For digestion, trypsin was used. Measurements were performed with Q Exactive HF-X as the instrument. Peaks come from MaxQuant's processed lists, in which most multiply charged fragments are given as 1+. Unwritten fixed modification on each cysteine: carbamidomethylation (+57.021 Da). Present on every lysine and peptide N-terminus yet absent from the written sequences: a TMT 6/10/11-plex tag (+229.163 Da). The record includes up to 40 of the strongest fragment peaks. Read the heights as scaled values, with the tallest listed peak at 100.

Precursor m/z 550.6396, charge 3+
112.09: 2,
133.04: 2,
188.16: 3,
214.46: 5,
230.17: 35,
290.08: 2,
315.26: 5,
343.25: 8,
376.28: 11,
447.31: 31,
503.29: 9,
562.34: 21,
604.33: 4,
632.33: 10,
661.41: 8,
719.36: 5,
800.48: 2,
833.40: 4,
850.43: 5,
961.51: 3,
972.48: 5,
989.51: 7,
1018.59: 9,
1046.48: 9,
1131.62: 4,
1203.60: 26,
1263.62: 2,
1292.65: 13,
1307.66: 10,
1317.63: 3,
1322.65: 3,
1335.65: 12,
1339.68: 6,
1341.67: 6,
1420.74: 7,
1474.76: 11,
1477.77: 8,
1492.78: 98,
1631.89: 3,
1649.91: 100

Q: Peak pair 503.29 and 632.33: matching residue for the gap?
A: A residue mass of 129.04, that of glutamate (E), matches the observed gap of 129.04.

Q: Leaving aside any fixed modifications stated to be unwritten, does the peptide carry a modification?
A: No, none.

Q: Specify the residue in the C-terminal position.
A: Lysine (K)

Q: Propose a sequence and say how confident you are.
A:
1. LCESNRVDAK: 99%

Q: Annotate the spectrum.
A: y1 = 376.28 | y2 = 447.31 | y3 = 562.34 | y4 = 661.41 | y7 = 1018.59 | y9 = 1307.66 | b1 = 343.25 | b2 = 503.29 | b3 = 632.33 | b4 = 719.36 | b5 = 833.40 | b6 = 989.51 | b8 = 1203.60 | y5-NH3 = 800.48 | b6-NH3 = 972.48 | a1 = 315.26 | a3 = 604.33 | a6 = 961.51 | precursor = 1649.91 | imm(R-NH3) = 112.09 | imm(C(cam)) = 133.04 | whole tag = 230.17